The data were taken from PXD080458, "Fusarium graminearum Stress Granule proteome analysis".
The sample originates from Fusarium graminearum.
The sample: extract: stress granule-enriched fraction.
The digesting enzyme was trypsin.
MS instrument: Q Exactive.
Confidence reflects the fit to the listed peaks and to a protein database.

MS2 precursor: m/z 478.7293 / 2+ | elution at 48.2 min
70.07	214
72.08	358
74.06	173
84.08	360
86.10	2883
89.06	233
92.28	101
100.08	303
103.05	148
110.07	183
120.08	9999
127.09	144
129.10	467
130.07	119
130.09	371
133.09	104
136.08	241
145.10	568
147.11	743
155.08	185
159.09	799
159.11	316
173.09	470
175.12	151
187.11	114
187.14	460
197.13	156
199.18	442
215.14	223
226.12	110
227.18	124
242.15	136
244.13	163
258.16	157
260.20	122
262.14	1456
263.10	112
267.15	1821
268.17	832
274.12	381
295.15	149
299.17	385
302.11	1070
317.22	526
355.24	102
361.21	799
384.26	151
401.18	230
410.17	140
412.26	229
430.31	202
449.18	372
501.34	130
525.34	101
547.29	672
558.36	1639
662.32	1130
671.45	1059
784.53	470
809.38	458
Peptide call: FFDWVDK [0.99]
Elemental formula: C48H61N9O12
Share of listed intensity explained: 60%
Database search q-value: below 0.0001
Protein: Conidiophore development protein hymA (FUG_LOCUS296877, A0A4U9F604)
Residues: 199-205
Precursor neutral mass: 955.444 Da
Order taken from the database: none
Matched peaks: 147.11 is y1, 262.14 is y2, 361.21 is y3, 547.29 is y4, 662.32 is y5, 809.38 is y6, 295.15 is b2, 410.17 is b3, 129.10 is y1-H2O, 130.09 is y1-NH3, 244.13 is y2-H2O, 267.15 is a2, 263.10 is internal FD, 274.12 is internal DW-CO, 302.11 is internal DW, 401.18 is internal DWV, 449.18 is internal FDW, 72.08 is imm(V), 84.08 is imm(K-NH3), 120.08 is imm(F), 159.09 is imm(W)
Likely interfering peptide: ATLIGAIGLK/2 at m/z 478.81, with 173.09 is b2, 260.20 is y2, 317.22 is y3, 430.31 is y4, 501.34 is y5, 558.36 is y6, 671.45 is y7, 784.53 is y8